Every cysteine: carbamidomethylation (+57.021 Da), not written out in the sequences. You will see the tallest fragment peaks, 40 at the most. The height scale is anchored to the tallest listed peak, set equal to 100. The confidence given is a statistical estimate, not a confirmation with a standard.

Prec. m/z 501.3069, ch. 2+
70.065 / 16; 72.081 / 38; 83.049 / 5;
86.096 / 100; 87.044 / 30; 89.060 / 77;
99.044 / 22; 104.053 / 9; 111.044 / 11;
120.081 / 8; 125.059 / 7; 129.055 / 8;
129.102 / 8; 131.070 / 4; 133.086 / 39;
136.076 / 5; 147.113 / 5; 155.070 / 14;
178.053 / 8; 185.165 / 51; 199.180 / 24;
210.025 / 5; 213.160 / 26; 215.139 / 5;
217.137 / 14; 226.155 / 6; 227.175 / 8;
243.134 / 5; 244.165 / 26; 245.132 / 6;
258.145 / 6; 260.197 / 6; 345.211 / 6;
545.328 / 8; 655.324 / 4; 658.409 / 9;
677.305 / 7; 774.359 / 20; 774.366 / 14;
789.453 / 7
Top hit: VLMISLTPK
Match probability: 99%
Alternative assignments: none found
Molecular formula: C46H84N10O12S
Precursor error: +0.2 ppm
Share of listed intensity explained: 50%
Bonds covered: 6 of 8
Specificity: one end was not made by the enzyme
Residues the ladder does not order: V1-L2, S5-L6
Explained peaks: L/I immonium at 86.096; a2 at 185.165; V immonium at 72.081; y2 at 244.165; b2 at 213.160; P immonium at 70.065; LM-CO internal at 217.137; y6 at 658.409; M immonium at 104.053; y5 at 545.328; y1-H2O at 129.102; y7 at 789.453; y3 at 345.211; LM internal at 245.132; y2-H2O at 226.155; y1 at 147.113; LT internal at 215.139

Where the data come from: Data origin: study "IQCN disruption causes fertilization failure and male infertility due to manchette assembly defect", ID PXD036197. The sample analysed here came from Mus musculus. Sample conditions: strain: C57BL/6J; material: testis; time: 8 weeks of age; extract: calmodulin immunoprecipitation eluate. Proteins were cut into peptides with trypsin. Acquired on Q Exactive HF. The software merged each recognised isotope cluster into one peak at charge 1.